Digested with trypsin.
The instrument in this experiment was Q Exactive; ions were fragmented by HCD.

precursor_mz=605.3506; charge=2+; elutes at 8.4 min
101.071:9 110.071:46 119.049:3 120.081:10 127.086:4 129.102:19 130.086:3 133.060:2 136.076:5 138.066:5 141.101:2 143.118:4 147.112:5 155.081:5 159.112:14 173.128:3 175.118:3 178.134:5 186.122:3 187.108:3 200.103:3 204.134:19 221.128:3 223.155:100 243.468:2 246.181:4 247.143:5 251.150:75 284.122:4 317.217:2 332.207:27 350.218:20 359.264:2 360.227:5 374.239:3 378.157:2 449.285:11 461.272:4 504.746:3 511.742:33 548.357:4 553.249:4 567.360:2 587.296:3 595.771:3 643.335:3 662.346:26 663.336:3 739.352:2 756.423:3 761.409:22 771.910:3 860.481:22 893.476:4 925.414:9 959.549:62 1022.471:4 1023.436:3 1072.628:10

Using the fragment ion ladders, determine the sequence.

The precursor ion (m/z 605.3506, charge 2+) has a neutral mass of 1208.687 Da.

y series, reading in from the C-terminus, initial value water plus a proton (19.018):
y1 147.112: +128.094 = K
y2 204.134: +57.022 = G
y3 317.217: +113.083 = L/I
y4 374.239: +57.022 = G
y5 461.272: +87.033 = S
y(n) 662.346: +201.074 = a gap that could be N + S
y(n) 761.409: +99.063 = V
y(n) 860.481: +99.072 = V
y(n) 959.549: +99.068 = V
y(n) 1072.628: +113.079 = L/I
Last y ion to whole peptide (MH+): 137.07 = H

b ladder, starting at 1.007 for a proton, read from the N-terminus:
b2 251.150: +250.143 = a gap that could be H + L/I
b3 350.218: +99.068 = V
b4 449.285: +99.067 = V
b5 548.357: +99.072 = V
b(n) 893.476: +345.119 = an unassigned stretch
MH+ minus water minus the last b ion: 298.21 = an unassigned stretch

That gives HLVVV<201.074>SGLGK; these steps do not settle the rest. Read L as L or I.

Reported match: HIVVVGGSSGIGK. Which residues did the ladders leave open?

201.074 Da is GGS, whose residues add up to 201.075.
Its calculated mass is 1208.688 Da, and the precursor gives 1208.687.

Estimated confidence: near certain
Assigned peaks:
- 110.071: Imm-H
- 129.102: y1-18
- 130.086: y1-17
- 147.112: y1
- 186.122: y2-18
- 187.108: y2-17
- 204.134: y2
- 223.155: a2
- 251.150: b2
- 317.217: y3
- 332.207: b3-18
- 350.218: b3
- 374.239: y4
- 449.285: b4
- 461.272: y5
- 548.357: b5
- 662.346: y8
- 761.409: y9
- 860.481: y10
- 893.476: b10
- 959.549: y11
- 1072.628: y12